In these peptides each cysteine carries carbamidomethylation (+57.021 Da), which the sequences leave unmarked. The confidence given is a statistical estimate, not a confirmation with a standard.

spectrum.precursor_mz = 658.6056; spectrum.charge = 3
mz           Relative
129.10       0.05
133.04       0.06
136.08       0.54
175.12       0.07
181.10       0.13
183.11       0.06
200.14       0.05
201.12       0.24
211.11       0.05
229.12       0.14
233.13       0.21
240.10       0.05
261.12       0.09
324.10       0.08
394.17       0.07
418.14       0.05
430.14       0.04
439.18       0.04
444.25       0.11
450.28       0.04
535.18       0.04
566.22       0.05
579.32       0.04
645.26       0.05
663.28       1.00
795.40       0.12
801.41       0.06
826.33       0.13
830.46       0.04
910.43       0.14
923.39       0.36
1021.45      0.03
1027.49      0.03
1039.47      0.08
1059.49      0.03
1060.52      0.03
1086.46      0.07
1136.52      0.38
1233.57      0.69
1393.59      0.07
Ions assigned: 175.12 y1 +R, 450.28 y3 +FK, 579.32 y4 +E, 795.40 y6 +SE, 910.43 y7 +D, 1039.47 y8 +E, 1136.52 y9 +P, 1233.57 y10 +P, 324.10 b2 +YC, 1021.45 y8-H2O, 418.14 int. CEQ, 439.18 int. PPED, 133.04 imm C(cam), 136.08 imm Y
Candidates, best first:
1. YCEQCPPEDSEEFKR [confident]
Modified residues: only the fixed ones
Monoisotopic mass: 1972.7931 Da
Error: +0.9 ppm
Protein's organism: Apis mellifera
Stretches of unproven order: Y1-C2, E3-C5, S10-E11, F13-K14

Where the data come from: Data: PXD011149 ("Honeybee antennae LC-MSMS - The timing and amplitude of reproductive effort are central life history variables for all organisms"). The sample was prepared from Apis mellifera. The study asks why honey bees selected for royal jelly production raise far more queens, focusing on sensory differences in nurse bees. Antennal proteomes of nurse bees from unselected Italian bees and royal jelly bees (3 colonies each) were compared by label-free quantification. Enzyme used for proteolysis: trypsin. The mass spectrometer used for acquisition was Q Exactive.